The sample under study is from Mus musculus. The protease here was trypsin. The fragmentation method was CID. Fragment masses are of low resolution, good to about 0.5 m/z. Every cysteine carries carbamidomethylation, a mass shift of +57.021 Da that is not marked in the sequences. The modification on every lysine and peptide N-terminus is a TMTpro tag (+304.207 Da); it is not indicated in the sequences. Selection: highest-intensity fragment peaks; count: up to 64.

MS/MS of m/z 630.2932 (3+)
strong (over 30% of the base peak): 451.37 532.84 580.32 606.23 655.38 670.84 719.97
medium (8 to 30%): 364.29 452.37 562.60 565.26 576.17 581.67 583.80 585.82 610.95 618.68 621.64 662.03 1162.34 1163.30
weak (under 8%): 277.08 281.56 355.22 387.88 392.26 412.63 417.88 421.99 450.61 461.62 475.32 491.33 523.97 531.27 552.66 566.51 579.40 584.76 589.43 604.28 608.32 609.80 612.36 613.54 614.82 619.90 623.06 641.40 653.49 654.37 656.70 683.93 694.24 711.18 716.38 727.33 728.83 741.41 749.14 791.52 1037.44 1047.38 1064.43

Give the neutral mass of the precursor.
Subtract 1.00728 from the m/z and multiply the result by 3: 1887.858 Da.

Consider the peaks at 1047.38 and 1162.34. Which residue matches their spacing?
A residue mass of 115.03, that of aspartate (D), matches the observed gap of 114.96.

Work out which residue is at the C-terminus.
K (lysine).

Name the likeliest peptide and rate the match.
WMS(+79.97)EEDFEK, 0.99

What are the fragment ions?
364.29 y3²⁺ | 421.99 y4²⁺ | 451.37 y1 | 452.37 y1 M+1 | 475.32 b5-H3PO4²⁺ | 491.33 b1 | 532.84 b6-H3PO4²⁺ | 580.32 y2 | 581.67 b6²⁺ | 604.28 b2-H2O | 606.23 b7-H3PO4²⁺ | 655.38 b7²⁺ | 670.84 b8-H3PO4²⁺ | 719.97 b8²⁺ | 727.33 y3 | 1047.38 b5 | 1064.43 b6-H3PO4 | 1162.34 b6 | 1163.30 b6 M+1

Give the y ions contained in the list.
y1, y2, y3 and y4.

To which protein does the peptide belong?
Phosphoenolpyruvate carboxykinase, cytosolic [GTP] (Pck1, Q9Z2V4), residues 116 to 124.

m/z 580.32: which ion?
The signal at m/z 580.32 corresponds to y2, namely the last 2 residues (EK), charge 1+.

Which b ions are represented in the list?
b1, b5, b6, b7 and b8.